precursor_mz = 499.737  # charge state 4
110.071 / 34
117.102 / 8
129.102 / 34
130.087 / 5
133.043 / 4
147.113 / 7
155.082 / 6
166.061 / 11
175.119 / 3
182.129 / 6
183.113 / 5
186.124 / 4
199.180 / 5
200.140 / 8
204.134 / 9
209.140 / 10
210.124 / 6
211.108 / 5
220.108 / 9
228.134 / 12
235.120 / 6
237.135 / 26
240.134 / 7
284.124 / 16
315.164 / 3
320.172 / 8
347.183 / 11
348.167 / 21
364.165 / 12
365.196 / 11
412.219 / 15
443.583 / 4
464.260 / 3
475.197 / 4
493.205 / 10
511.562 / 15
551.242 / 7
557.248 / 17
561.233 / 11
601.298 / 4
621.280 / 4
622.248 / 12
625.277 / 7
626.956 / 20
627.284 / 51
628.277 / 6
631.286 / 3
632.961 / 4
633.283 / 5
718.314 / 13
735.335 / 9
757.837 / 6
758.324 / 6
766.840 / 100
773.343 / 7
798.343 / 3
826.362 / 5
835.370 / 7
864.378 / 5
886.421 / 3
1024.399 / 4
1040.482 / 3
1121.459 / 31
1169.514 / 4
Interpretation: VQVHPGEKPC(cam)ELEEC(cam)GK
P(correct): 99%
Close rivals: n/a
Modified residues: carbamidomethylation on C10 and carbamidomethylation on C15
Monoisotopic mass: 1994.9190 Da
Share of listed intensity explained: 70%
Neutral mass: 1994.919 Da
Fragment assignments: 147.113 y(1) | 204.134 y(2) | 364.165 y(3) | 493.205 y(4) | 622.248 y(5) | 735.335 y(6) | 864.378 y(7) | 1024.399 y(8) | 1121.459 y(9) | 561.233 y(9)++ | 625.277 y(10)++ | 718.314 y(12)++ | 766.840 y(13)++ | 511.562 y(13)+++ | 835.370 y(14)++ | 557.248 y(14)+++ | 632.961 y(16)+++ | 228.134 b(2) | 464.260 b(4) | 129.102 y(1)-H2O | 130.087 y(1)-NH3 | 186.124 y(2)-H2O | 475.197 y(4)-H2O | 757.837 y(13)-H2O++ | 758.324 y(13)-NH3++ | 826.362 y(14)-H2O++ | 210.124 b(2)-H2O | 211.108 b(2)-NH3 | 200.140 a(2) | 155.082 int PG | 209.140 int VH-CO | 235.120 int HP | 237.135 int VH | 284.124 int PGE | 315.164 int GEK | 365.196 int QVH | 412.219 int PGEK | 110.071 imm. H | 133.043 imm. C(cam)

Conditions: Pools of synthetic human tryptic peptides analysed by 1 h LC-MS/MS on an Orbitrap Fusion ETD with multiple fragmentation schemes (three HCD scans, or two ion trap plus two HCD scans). Precursor fragmentation: HCD. No biological sample was used; the peptides were synthesised.